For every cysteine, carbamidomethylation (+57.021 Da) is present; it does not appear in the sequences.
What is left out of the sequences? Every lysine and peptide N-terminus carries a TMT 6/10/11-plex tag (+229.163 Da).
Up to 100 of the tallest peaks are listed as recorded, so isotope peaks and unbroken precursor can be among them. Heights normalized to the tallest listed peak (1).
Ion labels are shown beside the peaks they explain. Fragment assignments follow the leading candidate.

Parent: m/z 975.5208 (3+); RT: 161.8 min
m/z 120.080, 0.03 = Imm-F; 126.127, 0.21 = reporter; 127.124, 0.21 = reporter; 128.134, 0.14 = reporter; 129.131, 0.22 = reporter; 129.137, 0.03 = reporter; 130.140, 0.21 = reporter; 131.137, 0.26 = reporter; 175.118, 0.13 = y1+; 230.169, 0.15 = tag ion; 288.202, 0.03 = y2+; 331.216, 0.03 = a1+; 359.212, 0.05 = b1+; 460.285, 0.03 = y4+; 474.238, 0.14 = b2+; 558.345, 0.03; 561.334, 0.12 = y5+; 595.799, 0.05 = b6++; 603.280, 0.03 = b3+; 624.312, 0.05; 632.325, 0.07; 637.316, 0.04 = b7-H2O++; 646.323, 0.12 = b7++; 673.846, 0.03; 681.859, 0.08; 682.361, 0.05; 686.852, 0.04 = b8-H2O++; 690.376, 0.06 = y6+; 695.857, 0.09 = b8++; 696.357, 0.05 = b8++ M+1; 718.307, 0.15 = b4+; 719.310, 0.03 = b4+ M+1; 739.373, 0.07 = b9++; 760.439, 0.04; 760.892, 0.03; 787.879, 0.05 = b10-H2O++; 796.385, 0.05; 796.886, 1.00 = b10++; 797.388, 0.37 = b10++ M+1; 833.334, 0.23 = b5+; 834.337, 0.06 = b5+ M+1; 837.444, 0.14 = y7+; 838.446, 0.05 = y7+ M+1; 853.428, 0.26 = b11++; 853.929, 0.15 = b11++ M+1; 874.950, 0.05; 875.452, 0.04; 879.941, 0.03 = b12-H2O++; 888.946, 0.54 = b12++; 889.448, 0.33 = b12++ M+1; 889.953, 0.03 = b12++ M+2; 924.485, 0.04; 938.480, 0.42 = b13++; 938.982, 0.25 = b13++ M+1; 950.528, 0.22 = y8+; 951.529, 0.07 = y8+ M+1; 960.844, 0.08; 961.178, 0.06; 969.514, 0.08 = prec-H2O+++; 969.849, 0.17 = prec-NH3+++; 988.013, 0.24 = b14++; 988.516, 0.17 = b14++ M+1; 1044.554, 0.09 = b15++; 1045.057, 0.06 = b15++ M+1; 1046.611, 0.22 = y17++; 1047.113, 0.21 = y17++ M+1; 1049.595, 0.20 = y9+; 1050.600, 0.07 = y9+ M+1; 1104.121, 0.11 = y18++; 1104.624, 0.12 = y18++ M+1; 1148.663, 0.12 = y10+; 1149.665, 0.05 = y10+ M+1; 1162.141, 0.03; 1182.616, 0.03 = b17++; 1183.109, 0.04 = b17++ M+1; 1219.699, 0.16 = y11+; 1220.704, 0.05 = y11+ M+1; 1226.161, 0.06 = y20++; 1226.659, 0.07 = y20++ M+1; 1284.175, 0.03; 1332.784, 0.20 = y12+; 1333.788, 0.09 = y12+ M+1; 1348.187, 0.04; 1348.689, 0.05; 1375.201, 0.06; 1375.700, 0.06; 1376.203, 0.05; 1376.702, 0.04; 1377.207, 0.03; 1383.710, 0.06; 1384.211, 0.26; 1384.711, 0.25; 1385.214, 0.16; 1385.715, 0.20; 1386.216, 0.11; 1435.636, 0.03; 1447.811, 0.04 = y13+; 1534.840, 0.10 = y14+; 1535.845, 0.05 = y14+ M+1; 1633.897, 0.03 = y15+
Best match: EDEDDKTVSDLAVVLFETATLR, 99%
Mods: only the fixed ones | Elemental formula: C122[13C]8H212N28[15N]2O45 | Theoretical neutral mass: 2923.5432 Da | Precursor error: -0.9 ppm | Intensity explained: 82% | Bond coverage: 20 of 21 | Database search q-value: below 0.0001 | Protein: Histidine kinase/HSP90-like ATPase domain-containing protein (HSP90B1, A0ABI7Y6V5) | Residues: 619-640 | Organism: Felis catus

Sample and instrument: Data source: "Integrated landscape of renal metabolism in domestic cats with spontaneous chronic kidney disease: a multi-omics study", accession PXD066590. Material from Felis catus was analysed. enzyme=trypsin. Acquired on Orbitrap Fusion Lumos.